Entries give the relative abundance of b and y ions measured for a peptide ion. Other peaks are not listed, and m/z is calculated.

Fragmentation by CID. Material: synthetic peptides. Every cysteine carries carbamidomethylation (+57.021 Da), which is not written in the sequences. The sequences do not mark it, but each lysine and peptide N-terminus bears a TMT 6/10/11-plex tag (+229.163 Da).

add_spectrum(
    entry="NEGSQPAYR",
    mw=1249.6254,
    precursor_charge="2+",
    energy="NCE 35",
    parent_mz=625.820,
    mz=[338.182, 344.213, 389.696, 409.219, 473.256, 506.272, 530.277, 634.331, 721.363, 745.368, 778.384, 842.421, 907.427, 913.458, 1076.521],
    RelativeIntensity=[40, 210, 10, 20, 440, 320, 150, 110, 60, 1000, 620, 20, 230, 440, 270],
    ion=["y2+", "b1+", "y7++", "y3+", "b2+", "y4+", "b3+", "y5+", "y6+", "b5+", "y7+", "b6+", "y8+", "b7+", "b8+"]
)

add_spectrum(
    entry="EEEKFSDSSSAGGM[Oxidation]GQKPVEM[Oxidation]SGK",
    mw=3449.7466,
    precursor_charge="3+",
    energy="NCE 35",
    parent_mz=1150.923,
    mz=[662.345, 992.528, 1064.543, 1230.120, 1323.683, 1328.181, 1392.702, 1546.778, 1584.779],
    RelativeIntensity=[428, 286, 571, 714, 1000, 143, 286, 143, 143],
    ion=["b7++", "y7+", "y17++", "b17++", "b7+", "b19++", "b20++", "y23++", "b10+"]
)

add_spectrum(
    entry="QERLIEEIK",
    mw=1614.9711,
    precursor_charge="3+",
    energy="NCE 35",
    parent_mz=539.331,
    mz=[245.184, 322.190, 358.229, 376.276, 378.732, 435.274, 487.271, 489.360, 499.795, 564.317, 565.361, 618.402, 620.859, 629.882, 643.372, 747.445, 756.457, 860.529, 869.541, 973.613, 998.583, 1127.626, 1240.710],
    RelativeIntensity=[48, 405, 119, 667, 95, 190, 357, 881, 1000, 833, 619, 786, 214, 381, 48, 452, 24, 119, 24, 119, 24, 48, 48],
    ion=["y2++", "b3++", "b1+", "y1+", "b4++", "b5++", "b2+", "y2+", "b6++", "b7++", "y7++", "y3+", "b8++", "y8++", "b3+", "y4+", "b4+", "y5+", "b5+", "y6+", "b6+", "b7+", "b8+"]
)

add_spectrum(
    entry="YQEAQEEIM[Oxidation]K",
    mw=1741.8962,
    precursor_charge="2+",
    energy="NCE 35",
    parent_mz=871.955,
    mz=[376.276, 393.234, 521.292, 523.311, 636.395, 650.335, 721.372, 765.438, 849.430, 894.480, 978.473, 1022.539, 1093.576, 1107.516, 1220.600, 1222.619, 1350.677, 1367.635],
    RelativeIntensity=[459, 365, 419, 230, 338, 1000, 459, 365, 500, 203, 622, 216, 527, 811, 676, 230, 257, 189],
    ion=["y1+", "b1+", "b2+", "y2+", "y3+", "b3+", "b4+", "y4+", "b5+", "y5+", "b6+", "y6+", "y7+", "b7+", "b8+", "y8+", "y9+", "b9+"]
)

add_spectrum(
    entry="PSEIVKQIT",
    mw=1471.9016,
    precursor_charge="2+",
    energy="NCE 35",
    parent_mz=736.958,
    mz=[414.255, 543.298, 556.858, 620.887, 656.382, 677.429, 718.466, 755.450, 817.534, 930.619, 1059.661, 1112.708],
    RelativeIntensity=[10, 190, 280, 1000, 110, 740, 180, 90, 100, 120, 30, 30],
    ion=["b2+", "b3+", "b6++", "b7++", "b4+", "b8++", "y4+", "b5+", "y5+", "y6+", "y7+", "b6+"]
)

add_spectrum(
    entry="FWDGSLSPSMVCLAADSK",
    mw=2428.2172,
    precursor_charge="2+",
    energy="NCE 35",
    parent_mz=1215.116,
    mz=[376.276, 377.239, 463.308, 563.318, 578.335, 649.372, 678.345, 720.409, 735.366, 804.420, 822.398, 833.493, 935.482, 993.524, 1022.514, 1027.000, 1092.592, 1119.567, 1223.633, 1310.665, 1337.640, 1407.717, 1436.708, 1494.749, 1596.739, 1607.833, 1694.865, 1709.823, 1751.887, 1780.860, 1851.897, 1866.914, 1966.924],
    RelativeIntensity=[70, 100, 580, 90, 130, 150, 1000, 140, 80, 70, 280, 110, 370, 310, 610, 30, 180, 80, 30, 80, 110, 730, 190, 390, 50, 110, 50, 80, 640, 100, 50, 70, 350],
    ion=["y1+", "b1+", "y2+", "b2+", "y3+", "y4+", "b3+", "y5+", "b4+", "y13++", "b5+", "y6+", "b6+", "y7+", "b7+", "y17++", "y8+", "b8+", "y9+", "y10+", "b10+", "y11+", "b11+", "y12+", "b12+", "y13+", "y14+", "b13+", "y15+", "b14+", "b15+", "y16+", "b16+"]
)

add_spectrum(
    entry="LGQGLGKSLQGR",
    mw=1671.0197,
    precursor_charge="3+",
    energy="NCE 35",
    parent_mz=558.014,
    mz=[175.119, 232.140, 343.254, 360.199, 400.276, 459.290, 473.283, 487.801, 528.334, 544.343, 560.315, 572.854, 585.356, 600.379, 636.883, 656.921, 665.394, 698.440, 720.951, 749.461, 755.461, 974.594, 1144.700],
    RelativeIntensity=[91, 55, 309, 55, 127, 55, 73, 236, 236, 200, 36, 218, 473, 746, 127, 527, 964, 164, 1000, 909, 55, 73, 18],
    ion=["y1+", "y2+", "b1+", "y3+", "b2+", "y6++", "y4+", "y7++", "b3+", "y8++", "y5+", "y9++", "b4+", "b8++", "y10++", "b9++", "y11++", "b5+", "b10++", "b11++", "b6+", "y7+", "y9+"]
)

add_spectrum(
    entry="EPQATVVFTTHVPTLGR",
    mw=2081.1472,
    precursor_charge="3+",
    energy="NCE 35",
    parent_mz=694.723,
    mz=[232.140, 345.224, 359.213, 390.230, 440.754, 446.272, 456.266, 491.277, 543.325, 564.812, 584.324, 614.346, 642.393, 655.361, 663.880, 714.404, 720.888, 749.922, 756.409, 770.422, 779.452, 813.952, 818.948, 855.477, 862.478, 869.472, 880.500, 926.014, 954.546, 981.548, 1101.614, 1128.616, 1202.662, 1227.684, 1303.710],
    RelativeIntensity=[10, 20, 100, 50, 60, 30, 20, 90, 1000, 130, 70, 80, 410, 90, 50, 20, 370, 20, 180, 690, 340, 30, 20, 240, 160, 30, 180, 30, 240, 200, 80, 150, 50, 70, 70],
    ion=["y2+", "y3+", "b1+", "y7++", "y8++", "y4+", "b2+", "y9++", "y5+", "y10++", "b3+", "y11++", "y6+", "b4+", "y12++", "y13++", "b11++", "y14++", "b5+", "b12++", "y7+", "y15++", "b13++", "b6+", "y16++", "b14++", "y8+", "b15++", "b7+", "y9+", "b8+", "y10+", "b9+", "y11+", "b10+"]
)

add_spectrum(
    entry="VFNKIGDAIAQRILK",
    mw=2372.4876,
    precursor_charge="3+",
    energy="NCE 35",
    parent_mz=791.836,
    mz=[329.239, 376.276, 443.805, 474.308, 476.307, 479.324, 489.360, 530.850, 535.866, 559.360, 571.385, 590.350, 602.444, 616.874, 628.898, 652.392, 657.409, 708.934, 713.951, 744.453, 758.545, 808.482, 886.604, 892.580, 943.075, 947.608, 949.601, 957.641, 999.617, 1023.135, 1060.692, 1070.725, 1117.713, 1141.762, 1232.740, 1256.789, 1303.777, 1313.810, 1416.861, 1426.894, 1487.899],
    RelativeIntensity=[63, 279, 13, 51, 38, 38, 127, 51, 38, 25, 1000, 51, 165, 506, 38, 152, 139, 101, 114, 89, 190, 51, 165, 101, 63, 63, 139, 76, 177, 253, 76, 38, 25, 240, 557, 25, 13, 38, 13, 51, 13],
    ion=["b1+", "y1+", "y5++", "b4++", "b2+", "y6++", "y2+", "b5++", "y7++", "b6++", "y8++", "b3+", "y3+", "b7++", "y9++", "b8++", "y10++", "b9++", "y11++", "b10++", "y4+", "b11++", "y5+", "y12++", "b13++", "b4+", "y13++", "y6+", "b14++", "y14++", "b5+", "y7+", "b6+", "y8+", "b7+", "y9+", "b8+", "y10+", "b9+", "y11+", "b10+"]
)

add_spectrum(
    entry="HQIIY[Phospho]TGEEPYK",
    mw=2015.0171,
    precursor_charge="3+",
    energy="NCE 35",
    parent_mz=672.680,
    mz=[248.147, 270.173, 318.700, 361.232, 376.276, 383.221, 482.746, 495.288, 526.777, 533.270, 539.339, 561.781, 608.372, 626.302, 636.392, 648.292, 690.824, 721.456, 739.350, 765.434, 820.882, 894.477, 951.498, 964.485, 1052.546, 1065.533, 1122.555, 1251.597, 1380.640],
    RelativeIntensity=[10, 20, 170, 20, 120, 20, 110, 20, 40, 60, 110, 50, 60, 290, 1000, 30, 780, 120, 70, 110, 50, 30, 40, 80, 20, 30, 20, 50, 80],
    ion=["b2++", "y2++", "y3++", "b4++", "y1+", "y4++", "b5++", "b2+", "y7++", "b6++", "y2+", "b7++", "b3+", "b8++", "y3+", "y8++", "b9++", "b4+", "b10++", "y4+", "b11++", "y5+", "y6+", "b5+", "y7+", "b6+", "b7+", "b8+", "b9+"]
)

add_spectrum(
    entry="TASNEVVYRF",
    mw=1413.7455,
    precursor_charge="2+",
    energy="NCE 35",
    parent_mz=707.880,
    mz=[322.187, 331.218, 402.255, 463.740, 485.251, 489.287, 507.256, 542.775, 584.319, 603.330, 625.341, 683.388, 732.373, 812.430, 831.441, 926.473, 930.509, 1013.505, 1084.542, 1093.573],
    RelativeIntensity=[60, 80, 100, 10, 60, 80, 30, 40, 90, 170, 1000, 250, 340, 50, 290, 60, 300, 100, 130, 130],
    ion=["y2+", "b1+", "b2+", "y7++", "y3+", "b3+", "y8++", "y9++", "y4+", "b4+", "b9++", "y5+", "b5+", "y6+", "b6+", "y7+", "b7+", "y8+", "y9+", "b8+"]
)

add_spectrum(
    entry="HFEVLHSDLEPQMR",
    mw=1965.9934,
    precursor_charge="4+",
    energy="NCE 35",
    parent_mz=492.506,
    mz=[175.119, 257.652, 266.139, 306.159, 322.174, 331.522, 360.533, 367.229, 371.708, 387.202, 398.875, 409.205, 428.250, 434.218, 436.570, 442.227, 479.584, 485.242, 496.779, 511.935, 514.298, 531.271, 534.264, 540.295, 554.621, 556.761, 597.809, 613.303, 643.340, 654.351, 660.313, 662.838, 718.872, 727.359, 742.409, 773.397, 855.493, 888.424],
    RelativeIntensity=[20, 40, 450, 70, 90, 40, 30, 120, 50, 10, 600, 20, 130, 90, 290, 20, 1000, 10, 50, 30, 30, 840, 60, 30, 30, 10, 340, 30, 20, 520, 100, 60, 710, 30, 20, 40, 40, 10],
    ion=["y1+", "b2++", "y4++", "y2+", "b3++", "b6+++", "b7+++", "b1+", "b4++", "y6++", "b8+++", "y10+++", "b5++", "y3+", "b9+++", "y11+++", "b10+++", "y12+++", "b6++", "b11+++", "b2+", "y4+", "y13+++", "b7++", "b12+++", "y9++", "b8++", "y10++", "b3+", "b9++", "y5+", "y11++", "b10++", "y12++", "b4+", "y6+", "b5+", "y7+"]
)